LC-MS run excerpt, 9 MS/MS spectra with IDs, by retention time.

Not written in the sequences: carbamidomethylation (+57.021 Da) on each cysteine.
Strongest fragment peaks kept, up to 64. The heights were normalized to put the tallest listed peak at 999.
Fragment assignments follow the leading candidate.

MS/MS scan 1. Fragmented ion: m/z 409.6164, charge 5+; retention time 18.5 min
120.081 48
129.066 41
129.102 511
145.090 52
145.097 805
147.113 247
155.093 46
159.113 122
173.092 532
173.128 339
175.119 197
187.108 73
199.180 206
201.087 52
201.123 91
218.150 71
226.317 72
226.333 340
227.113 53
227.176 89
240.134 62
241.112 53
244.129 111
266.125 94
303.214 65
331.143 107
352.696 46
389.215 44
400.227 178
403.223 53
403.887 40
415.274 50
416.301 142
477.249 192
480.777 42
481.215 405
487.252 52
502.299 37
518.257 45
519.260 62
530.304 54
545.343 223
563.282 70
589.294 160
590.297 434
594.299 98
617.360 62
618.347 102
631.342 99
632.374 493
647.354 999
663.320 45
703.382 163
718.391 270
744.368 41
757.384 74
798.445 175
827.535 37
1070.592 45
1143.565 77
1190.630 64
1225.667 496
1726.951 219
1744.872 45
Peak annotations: 129.10 y1-H2O; 147.11 y1; 159.11 a2; 187.11 b2; 563.28 y9-H2O 2+; 744.37 y12 2+; 757.38 y6; 1143.57 y9; 1744.87 y14
Matches:
#1 VSLEKDTKEEKPQQQEK (90%)
Mods: none
Source protein: Neurofilament medium polypeptide (Nefm, P12839)
Residues: 686-702
Organism: Rattus norvegicus
Order not shown by the fragments: V1-S2, E4-K5, D6-K8, E9-K11, P12-E16

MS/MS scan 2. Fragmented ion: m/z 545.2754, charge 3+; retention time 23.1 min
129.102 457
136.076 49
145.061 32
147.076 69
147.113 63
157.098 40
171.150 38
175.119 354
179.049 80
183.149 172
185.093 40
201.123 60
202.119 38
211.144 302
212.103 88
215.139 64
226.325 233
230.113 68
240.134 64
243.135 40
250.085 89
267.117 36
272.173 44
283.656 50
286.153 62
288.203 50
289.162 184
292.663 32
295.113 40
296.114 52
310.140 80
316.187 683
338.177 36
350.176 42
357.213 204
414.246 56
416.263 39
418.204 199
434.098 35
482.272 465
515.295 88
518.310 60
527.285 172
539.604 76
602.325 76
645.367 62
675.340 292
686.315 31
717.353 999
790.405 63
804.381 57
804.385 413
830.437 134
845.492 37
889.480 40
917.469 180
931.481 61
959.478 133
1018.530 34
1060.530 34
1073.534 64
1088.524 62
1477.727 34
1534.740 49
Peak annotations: 145.06 internal-GS; 175.12 y1; 215.14 internal-IE-CO; 243.14 internal-IE; 289.16 y2; 292.66 b6-H2O 2+; 338.18 y5 2+; 350.18 b7-H2O 2+; 414.25 b4; 418.20 y3; 515.30 b5; 539.60 precursor-NH3 3+; 602.33 b6; 675.34 y5; 717.35 b7; 804.39 y6; 830.44 b8; 917.47 y7; 931.48 a9; 959.48 b9; 1060.53 a10; 1088.52 b10; 1477.73 y13
Matches:
#1 RLGSTSDIEEKENR (85%)
#2 RLSGTSDIEEKENR (10%)
More than one sequence is compatible with the scan.
Mods: none
Source protein: Protein phosphatase 1 regulatory subunit 12A (Ppp1r12a, Q10728)
Residues: 504-517
Organism: Rattus norvegicus
Order not shown by the fragments: L2-S4

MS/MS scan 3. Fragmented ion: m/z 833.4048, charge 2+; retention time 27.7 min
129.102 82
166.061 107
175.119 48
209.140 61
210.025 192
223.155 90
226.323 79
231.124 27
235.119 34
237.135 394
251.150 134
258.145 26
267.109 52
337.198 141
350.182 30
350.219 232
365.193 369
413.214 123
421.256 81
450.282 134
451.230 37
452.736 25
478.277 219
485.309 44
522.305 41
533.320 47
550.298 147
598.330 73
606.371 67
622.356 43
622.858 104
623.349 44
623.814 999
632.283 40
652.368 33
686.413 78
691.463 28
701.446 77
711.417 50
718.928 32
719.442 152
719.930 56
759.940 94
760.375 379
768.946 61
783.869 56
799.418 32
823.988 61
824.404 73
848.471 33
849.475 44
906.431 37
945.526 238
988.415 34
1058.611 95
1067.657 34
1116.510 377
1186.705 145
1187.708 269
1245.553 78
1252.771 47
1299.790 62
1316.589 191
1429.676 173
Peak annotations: 129.10 y1-H2O; 209.14 a2; 237.14 b2; 350.22 b3; 421.26 b4; 451.23 internal-HLAE; 522.31 a5; 550.30 b5; 760.38 y6; 783.87 y14 2+; 824.40 precursor-H2O 2+; 906.43 b9; 1116.51 y10; 1245.55 y11; 1316.59 y12; 1429.68 y13
Matches:
#1 VHLAEPSGDPARECK (90%)
Mods: only the fixed ones
Order not shown by the fragments: P6-D9, P10-K15
Probable co-eluting peptide: AGVHIKLPHLGKHEK/2 at m/z 832.49, with 365.19 b4; 413.21 y3; 478.28 b5; 598.33 y5; 606.37 b6; 711.42 y6; 848.47 y7; 945.53 y8; 1058.61 y9; 1186.71 y10; 1299.79 y11

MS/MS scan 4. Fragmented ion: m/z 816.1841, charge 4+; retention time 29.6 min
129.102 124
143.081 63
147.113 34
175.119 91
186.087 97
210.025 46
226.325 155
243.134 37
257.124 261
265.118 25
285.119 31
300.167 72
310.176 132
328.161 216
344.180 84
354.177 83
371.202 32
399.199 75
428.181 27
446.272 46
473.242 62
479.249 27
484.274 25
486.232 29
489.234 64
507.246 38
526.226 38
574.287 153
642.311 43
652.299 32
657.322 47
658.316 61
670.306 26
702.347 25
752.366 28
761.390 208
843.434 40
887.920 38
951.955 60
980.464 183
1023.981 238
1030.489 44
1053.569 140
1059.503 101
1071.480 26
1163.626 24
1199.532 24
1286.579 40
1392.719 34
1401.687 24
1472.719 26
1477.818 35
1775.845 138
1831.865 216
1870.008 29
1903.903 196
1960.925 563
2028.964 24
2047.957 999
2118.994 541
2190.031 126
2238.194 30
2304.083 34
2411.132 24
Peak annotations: 143.08 b3-H2O 2+; 175.12 y1; 344.18 b6 2+; 658.32 y5; 670.31 b6-NH3; 843.43 y7; 1053.57 y9; 1163.63 y10-H2O; 1392.72 b13; 1477.82 y13; 1870.01 y17; 2238.19 y21
Matches:
#1 SKSQQQLHSPALSPAHSPAKQPLGKPEQER (90%)
Mods: none
Source protein: Protein bassoon (Bsn, O88778)
Residues: 233-262
Organism: Rattus norvegicus
Order not shown by the fragments: S1-Q6, L7-S9, P10-S13, P14-S17, P18-Q21, P22-L23, G24-K25, P26-E29
Probable co-eluting peptide: AANAASGAGGSSAAAGSRPGDGGSLGSGAR/3 at m/z 815.72, with 257.12 b3; 328.16 b4; 399.20 b5; 486.23 b6; 761.39 y9; 1030.49 y12; 1401.69 y16; 1472.72 y17; 1831.87 y22

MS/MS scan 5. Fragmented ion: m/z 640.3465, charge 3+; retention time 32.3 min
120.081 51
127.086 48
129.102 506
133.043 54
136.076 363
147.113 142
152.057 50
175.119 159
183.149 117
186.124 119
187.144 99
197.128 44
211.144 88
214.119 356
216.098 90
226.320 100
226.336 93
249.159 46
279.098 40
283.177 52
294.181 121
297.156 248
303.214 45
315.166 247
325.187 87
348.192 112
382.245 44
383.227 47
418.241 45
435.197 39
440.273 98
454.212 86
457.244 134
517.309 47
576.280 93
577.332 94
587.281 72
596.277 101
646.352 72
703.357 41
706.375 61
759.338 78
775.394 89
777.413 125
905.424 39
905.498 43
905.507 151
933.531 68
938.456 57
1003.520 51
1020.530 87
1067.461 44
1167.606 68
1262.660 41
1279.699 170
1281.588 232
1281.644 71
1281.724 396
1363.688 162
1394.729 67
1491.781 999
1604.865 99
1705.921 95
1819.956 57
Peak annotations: 120.08 imm F; 129.10 y1-H2O; 147.11 y1; 183.15 internal-LP-CO; 186.12 a2; 211.14 internal-LP; 214.12 b2; 216.10 internal-NT; 297.16 b3-H2O; 303.21 y2; 315.17 b3; 325.19 internal-PLN; 440.27 y3; 577.33 y4; 587.28 internal-PLNFD; 706.38 y5; 777.41 y6; 905.51 y7; 1020.53 y8; 1167.61 y9; 1281.64 y10; 1394.73 y11; 1491.78 y12; 1604.87 y13; 1705.92 y14; 1819.96 y15
Matches:
#1 VNTLPLNFDKAEHHRK (99%)
Mods: none
Order not shown by the fragments: none

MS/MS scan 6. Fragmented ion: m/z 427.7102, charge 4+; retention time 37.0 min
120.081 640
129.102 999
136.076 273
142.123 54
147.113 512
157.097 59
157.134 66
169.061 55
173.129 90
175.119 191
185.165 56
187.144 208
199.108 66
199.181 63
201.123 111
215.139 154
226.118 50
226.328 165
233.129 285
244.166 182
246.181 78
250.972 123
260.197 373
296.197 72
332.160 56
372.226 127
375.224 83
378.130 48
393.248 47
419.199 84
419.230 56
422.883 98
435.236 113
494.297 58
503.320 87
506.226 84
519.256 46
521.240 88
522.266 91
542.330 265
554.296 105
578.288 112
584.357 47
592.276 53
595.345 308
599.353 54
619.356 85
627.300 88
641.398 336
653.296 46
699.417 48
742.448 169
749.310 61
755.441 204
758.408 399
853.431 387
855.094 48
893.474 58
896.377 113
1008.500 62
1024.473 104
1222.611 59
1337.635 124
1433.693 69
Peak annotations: 129.10 y1-H2O; 147.11 y1; 169.06 b2-H2O; 260.20 y2; 521.24 b14 3+; 554.30 y9 2+; 1222.61 y10; 1337.64 y11; 1433.69 y12-NH3
Matches:
#1 EGALDDTRDSEMKLK (90%)
Mods: none
Source protein: Clusterin (Clu, P05371)
Residues: 81-95
Organism: Rattus norvegicus
Order not shown by the fragments: E1-L4, T7-K13
Probable co-eluting peptide: KFDDFQKDLK/3 at m/z 428.56, with 375.22 y3; 503.32 y4; 506.23 b4; 653.30 b5; 893.47 y7; 1008.50 y8; 1024.47 b8

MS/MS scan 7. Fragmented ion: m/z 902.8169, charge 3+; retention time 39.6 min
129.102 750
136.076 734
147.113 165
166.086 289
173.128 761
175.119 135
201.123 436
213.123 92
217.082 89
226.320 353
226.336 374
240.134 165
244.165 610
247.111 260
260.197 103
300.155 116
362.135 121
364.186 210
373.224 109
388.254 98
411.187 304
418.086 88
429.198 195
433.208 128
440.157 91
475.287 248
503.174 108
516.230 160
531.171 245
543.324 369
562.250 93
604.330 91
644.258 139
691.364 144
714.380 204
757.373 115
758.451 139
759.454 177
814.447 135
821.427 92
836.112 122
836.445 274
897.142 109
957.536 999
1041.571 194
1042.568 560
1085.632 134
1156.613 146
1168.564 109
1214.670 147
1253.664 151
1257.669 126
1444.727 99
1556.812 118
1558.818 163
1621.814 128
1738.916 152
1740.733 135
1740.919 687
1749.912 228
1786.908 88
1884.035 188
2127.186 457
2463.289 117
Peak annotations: 129.10 y1-H2O; 136.08 imm Y; 147.11 y1; 173.13 a2; 201.12 b2; 217.08 internal-SE; 244.17 y2; 364.19 b3; 373.22 internal-PFK; 433.21 b4-H2O; 543.32 y10 2+; 562.25 b5-H2O; 836.11 y22 3+; 836.45 y22 3+ 13C; 897.14 precursor-NH3 3+; 957.54 y9; 1085.63 y10; 1168.56 b10; 1214.67 y11; 1253.66 y22 2+; 1621.81 b14; 1749.91 b15; 2127.19 y19; 2463.29 b22
Matches:
#1 SLYSEPFKESPKVEKPSVQSSKPK (90%)
Mods: none
Source protein: Microtubule-associated protein 6 (Map6, Q63560)
Residues: 537-560
Organism: Rattus norvegicus
Order not shown by the fragments: S1-L2, S4-E5, P6-S10, P11-V13, P16-K22

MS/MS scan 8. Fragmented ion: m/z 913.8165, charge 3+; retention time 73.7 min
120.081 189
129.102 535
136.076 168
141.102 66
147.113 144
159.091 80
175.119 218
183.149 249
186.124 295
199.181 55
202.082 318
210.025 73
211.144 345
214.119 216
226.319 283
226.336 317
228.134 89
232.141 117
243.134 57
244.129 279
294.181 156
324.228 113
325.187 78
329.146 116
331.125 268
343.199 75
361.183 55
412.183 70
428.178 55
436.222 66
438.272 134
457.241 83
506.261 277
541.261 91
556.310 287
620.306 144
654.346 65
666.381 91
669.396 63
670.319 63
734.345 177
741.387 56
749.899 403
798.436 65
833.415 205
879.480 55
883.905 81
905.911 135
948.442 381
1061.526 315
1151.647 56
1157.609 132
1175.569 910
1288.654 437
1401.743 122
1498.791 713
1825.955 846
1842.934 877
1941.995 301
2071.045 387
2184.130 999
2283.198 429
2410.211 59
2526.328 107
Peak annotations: 136.08 imm Y; 175.12 y1; 186.12 a2; 214.12 b2; 232.14 y2; 294.18 internal-VPP; 329.15 b3; 343.20 internal-VDK; 361.18 y3; 457.24 b4; 556.31 b5; 669.40 b6; 798.44 b7; 1842.93 y15; 1942.00 y16; 2071.05 y17; 2184.13 y18; 2283.20 y19; 2526.33 y21
Matches:
#1 NVDKVLEVPPIVYLRQEQEEEGR (90%)
Mods: none
Source protein: Cytosolic acyl coenzyme A thioester hydrolase (Acot7, Q64559)
Residues: 170-192
Organism: Rattus norvegicus
Order not shown by the fragments: N1-V2, P9-E20

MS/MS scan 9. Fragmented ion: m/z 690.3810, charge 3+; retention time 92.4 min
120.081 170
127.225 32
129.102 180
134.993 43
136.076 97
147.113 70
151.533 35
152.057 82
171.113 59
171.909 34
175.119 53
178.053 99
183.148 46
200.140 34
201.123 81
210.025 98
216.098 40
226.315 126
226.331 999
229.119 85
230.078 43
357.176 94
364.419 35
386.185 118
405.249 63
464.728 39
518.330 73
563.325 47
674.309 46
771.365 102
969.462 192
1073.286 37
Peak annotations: 175.12 y1; 201.12 a2; 229.12 b2; 357.18 b3; 386.19 y7 2+; 405.25 internal-LPPP; 518.33 internal-PPPLI; 674.31 y6; 771.37 y7; 969.46 y9
Matches:
#1 DLQILPPPLIPTPPSDEAR (90%)
Mods: none
Source protein: Sorting nexin-15 (Snx15, Q4V896)
Residues: 138-156
Organism: Rattus norvegicus
Order not shown by the fragments: D1-L2, I4-I10, P11-T12, P14-A18

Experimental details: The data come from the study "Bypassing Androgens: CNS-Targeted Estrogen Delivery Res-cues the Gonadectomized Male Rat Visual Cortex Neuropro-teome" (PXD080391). This sample is of Rattus norvegicus origin. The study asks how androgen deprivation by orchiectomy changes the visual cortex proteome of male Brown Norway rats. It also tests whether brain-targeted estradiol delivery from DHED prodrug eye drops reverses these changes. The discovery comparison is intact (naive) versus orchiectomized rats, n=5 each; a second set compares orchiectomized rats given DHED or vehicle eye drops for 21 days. Experimental condition: strain: Brown Norway; material: visual cortex. Cleavage enzyme: trypsin. The mass spectrometer was Orbitrap Exploris 480.